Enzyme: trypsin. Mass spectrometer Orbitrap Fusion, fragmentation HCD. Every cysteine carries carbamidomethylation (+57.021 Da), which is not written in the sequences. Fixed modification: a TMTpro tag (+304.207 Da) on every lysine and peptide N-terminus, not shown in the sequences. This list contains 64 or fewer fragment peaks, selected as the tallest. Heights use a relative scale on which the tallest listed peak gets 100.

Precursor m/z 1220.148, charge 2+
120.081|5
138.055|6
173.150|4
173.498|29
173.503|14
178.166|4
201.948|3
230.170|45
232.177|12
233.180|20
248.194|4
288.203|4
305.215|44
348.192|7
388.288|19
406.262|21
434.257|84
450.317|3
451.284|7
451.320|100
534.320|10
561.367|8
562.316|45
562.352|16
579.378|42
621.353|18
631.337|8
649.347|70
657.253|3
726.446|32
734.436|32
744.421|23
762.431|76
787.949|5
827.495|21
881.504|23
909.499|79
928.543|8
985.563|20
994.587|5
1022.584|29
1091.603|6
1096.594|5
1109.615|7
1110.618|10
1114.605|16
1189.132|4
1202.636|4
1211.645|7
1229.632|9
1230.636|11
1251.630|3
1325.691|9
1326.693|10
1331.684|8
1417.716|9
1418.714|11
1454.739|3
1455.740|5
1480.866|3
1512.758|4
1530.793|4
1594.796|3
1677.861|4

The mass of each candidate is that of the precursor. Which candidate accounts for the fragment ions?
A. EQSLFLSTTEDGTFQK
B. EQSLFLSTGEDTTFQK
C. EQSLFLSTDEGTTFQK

Answer: C
Matched fragment ions of the b and y series: 15 for A, 16 for B and 20 for C.

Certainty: 0.99
Fragment matches: 120.081 [Imm-F], 305.215 [intact tag], 348.192 [SLF internal], 406.262 [a1], 434.257 [b1], 451.320 [y1], 534.320 [a2], 561.367 [y2-H2O], 562.316 [b2], 562.352 [y2-NH3], 579.378 [y2], 621.353 [a3], 631.337 [b3-H2O], 649.347 [b3], 726.446 [y3], 734.436 [a4], 744.421 [b4-H2O], 762.431 [b4], 827.495 [y4], 881.504 [a5], 909.499 [b5], 928.543 [y5], 985.563 [y6], 994.587 [a6], 1022.584 [b6], 1091.603 [b7-H2O], 1096.594 [y7-H2O], 1109.615 [b7], 1110.618 [b7 iso1], 1114.605 [y7], 1211.645 [precursor-NH3++], 1229.632 [y8], 1230.636 [y8 iso1], 1325.691 [b9], 1326.693 [b9 iso1], 1417.716 [y10], 1418.714 [y10 iso1], 1454.739 [b10], 1455.740 [b10 iso1], 1530.793 [y11], 1594.796 [b12-H2O], 1677.861 [y12]